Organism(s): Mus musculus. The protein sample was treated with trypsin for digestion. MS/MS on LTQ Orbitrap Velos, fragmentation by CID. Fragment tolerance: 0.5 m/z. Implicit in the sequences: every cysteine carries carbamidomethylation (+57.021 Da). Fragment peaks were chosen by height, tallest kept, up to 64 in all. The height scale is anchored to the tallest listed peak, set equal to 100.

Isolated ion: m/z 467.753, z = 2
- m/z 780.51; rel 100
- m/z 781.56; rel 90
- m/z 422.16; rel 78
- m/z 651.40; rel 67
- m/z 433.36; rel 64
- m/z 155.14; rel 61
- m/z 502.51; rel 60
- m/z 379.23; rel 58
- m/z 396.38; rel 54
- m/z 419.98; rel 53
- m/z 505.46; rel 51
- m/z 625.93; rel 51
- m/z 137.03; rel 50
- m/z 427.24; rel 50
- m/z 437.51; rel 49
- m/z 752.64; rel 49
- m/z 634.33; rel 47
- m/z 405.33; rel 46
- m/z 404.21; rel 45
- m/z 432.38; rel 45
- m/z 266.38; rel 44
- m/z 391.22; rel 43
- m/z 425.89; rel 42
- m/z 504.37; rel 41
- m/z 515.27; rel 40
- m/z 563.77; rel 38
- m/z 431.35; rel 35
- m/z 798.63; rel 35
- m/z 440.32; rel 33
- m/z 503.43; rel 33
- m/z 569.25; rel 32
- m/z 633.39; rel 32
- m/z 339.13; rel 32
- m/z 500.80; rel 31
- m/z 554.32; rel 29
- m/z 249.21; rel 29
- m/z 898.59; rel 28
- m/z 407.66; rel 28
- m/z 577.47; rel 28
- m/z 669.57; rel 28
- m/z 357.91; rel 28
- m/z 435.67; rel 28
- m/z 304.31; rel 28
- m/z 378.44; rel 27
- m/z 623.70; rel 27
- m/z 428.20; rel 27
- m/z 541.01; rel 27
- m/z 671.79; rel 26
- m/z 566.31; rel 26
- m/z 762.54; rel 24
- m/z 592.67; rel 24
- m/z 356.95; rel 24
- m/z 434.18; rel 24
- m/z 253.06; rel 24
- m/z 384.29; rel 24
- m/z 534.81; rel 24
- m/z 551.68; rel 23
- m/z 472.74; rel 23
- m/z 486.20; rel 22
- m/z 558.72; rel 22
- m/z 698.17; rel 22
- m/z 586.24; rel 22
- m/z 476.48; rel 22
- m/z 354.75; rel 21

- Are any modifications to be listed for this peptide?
  Reportable modification: yes; a heavy SILAC label on R1 and a heavy SILAC label on K7.

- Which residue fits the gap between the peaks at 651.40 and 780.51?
  The distance between the peaks is 129.11, which fits the residue mass of glutamate (E), 129.04.

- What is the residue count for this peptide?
  Its length is 7 residues.

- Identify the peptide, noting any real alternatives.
  R(+10)HEAFEK(+8)
Estimated confidence: firm, 99%

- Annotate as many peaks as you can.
  780.51,b6
651.40,b5
433.36,b3
155.14,y1
502.51,y4
405.33,a3
504.37,b4
431.35,y3
633.39,b5-18
304.31,b2
762.54,b6-18
434.18,b3 iso1

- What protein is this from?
  Spectrin beta chain, erythrocytic (Sptb, P15508), residues 2041 to 2047 (shared; other genes: 1).

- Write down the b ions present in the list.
  b2, b3, b4, b5 and b6.